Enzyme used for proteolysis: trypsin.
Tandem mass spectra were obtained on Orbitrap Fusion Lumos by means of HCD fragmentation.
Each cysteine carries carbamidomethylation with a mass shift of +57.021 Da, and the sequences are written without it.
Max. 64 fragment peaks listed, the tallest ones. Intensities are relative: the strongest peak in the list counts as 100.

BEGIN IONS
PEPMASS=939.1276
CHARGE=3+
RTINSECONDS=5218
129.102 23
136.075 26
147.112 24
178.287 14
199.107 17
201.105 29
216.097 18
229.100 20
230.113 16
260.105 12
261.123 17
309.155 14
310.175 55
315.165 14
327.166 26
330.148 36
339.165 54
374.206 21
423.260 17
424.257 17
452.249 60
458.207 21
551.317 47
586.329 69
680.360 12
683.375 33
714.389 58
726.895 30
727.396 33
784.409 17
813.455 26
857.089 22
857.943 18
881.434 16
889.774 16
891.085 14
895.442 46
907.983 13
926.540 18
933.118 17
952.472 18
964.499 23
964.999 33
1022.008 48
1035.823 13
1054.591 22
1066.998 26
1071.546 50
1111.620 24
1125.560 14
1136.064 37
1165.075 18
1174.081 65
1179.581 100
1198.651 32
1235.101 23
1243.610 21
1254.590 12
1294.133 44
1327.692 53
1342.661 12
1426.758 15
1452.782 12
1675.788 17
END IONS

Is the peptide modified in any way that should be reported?
No, nothing to report.

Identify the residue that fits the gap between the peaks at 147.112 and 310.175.
Between the peaks lies a gap of 163.063, matching tyrosine (Y), for which the residue mass is 163.063.

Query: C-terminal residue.
Lysine (K)

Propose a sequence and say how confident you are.
MPTQSEVDNVFDTGLRDVQPYLYK 0.99

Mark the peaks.
y1 (147.112) | y2 (310.175) | y3 (423.260) | y5 (683.375) | y12 (1452.782) | y12^2 (726.895) | y13^2 (784.409) | y14^2 (857.943) | y16^2 (964.499) | y17^2 (1022.008) | y18^2 (1071.546) | y19^2 (1136.064) | y20^2 (1179.581) | y21^2 (1243.610) | y22^2 (1294.133) | y23^2 (1342.661) | y23^3 (895.442) | b2 (229.100) | b3 (330.148) | b4 (458.207) | b19^2 (1066.998) | y1-H2O (129.102) | y21-NH3^2 (1235.101) | a2 (201.105) | precursor-H2O^3 (933.118) | internal-PT (199.107) | internal-QS (216.097) | internal-TQ (230.113) | internal-PY (261.123) | internal-PTQ-H2O (309.155) | internal-PTQ (327.166) | internal-PYL (374.206) | Y immonium (136.075) | y12^2+i (727.396) | y16^2+i (964.999)